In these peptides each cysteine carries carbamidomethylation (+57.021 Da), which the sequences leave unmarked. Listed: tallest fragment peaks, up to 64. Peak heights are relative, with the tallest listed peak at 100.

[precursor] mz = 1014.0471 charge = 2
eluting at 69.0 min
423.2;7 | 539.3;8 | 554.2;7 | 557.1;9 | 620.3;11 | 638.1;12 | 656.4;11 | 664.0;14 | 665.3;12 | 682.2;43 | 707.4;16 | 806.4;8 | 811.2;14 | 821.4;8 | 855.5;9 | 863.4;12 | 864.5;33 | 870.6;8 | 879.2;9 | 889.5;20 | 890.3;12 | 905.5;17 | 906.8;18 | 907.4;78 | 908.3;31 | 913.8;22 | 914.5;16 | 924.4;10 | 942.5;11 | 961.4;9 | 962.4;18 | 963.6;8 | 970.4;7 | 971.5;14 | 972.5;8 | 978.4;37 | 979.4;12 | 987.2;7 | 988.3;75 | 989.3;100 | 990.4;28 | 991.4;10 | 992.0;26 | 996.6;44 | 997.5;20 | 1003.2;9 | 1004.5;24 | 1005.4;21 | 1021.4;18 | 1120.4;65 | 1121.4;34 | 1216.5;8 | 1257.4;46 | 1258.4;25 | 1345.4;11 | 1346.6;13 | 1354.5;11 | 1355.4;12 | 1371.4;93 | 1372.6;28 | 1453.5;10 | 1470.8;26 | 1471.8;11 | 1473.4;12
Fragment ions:
423.2 → y3
539.3 → b6-H2O
554.2 → y4
557.1 → b6
656.4 → b7
682.2 → y5
811.2 → y6
821.4 → y14^2+
864.5 → y15^2+
907.4 → b9
908.3 → b9 M+1
913.8 → y16^2+
924.4 → y7
1021.4 → y8
1120.4 → y9
1121.4 → y9 M+1
1216.5 → b12
1257.4 → y10
1258.4 → y10 M+1
1371.4 → y11
1372.6 → y11 M+1
1470.8 → y12
1471.8 → y12 M+1
Proposed sequence: TVVSGLVNHVPLEQMQNR(+6.02), secure, 99%
Modifications: a heavy SILAC label on R18
Calculated monoisotopic mass: 2026.0725 Da
Matched intensity: 46%
Cleavages seen: 13 of 17
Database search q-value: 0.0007
Order taken from the database: T1-V2, G5-L6, Q16-R18

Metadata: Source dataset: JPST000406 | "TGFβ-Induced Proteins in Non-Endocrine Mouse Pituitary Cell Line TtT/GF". Organism of origin: Mus musculus. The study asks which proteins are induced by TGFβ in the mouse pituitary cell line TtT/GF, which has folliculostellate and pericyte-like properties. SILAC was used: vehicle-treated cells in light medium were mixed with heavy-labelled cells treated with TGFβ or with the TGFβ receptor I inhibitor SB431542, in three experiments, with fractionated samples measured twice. Recorded for this sample: strain: TtT/GF; material: cultured cells; silac mix: vehicle (light) and SB431542 TGFβ receptor I inhibitor (heavy); fraction: fraction 14. Protein cleavage by trypsin. Spectra were acquired on LTQ Orbitrap. The fragment scans are low resolution (about ±0.5 m/z).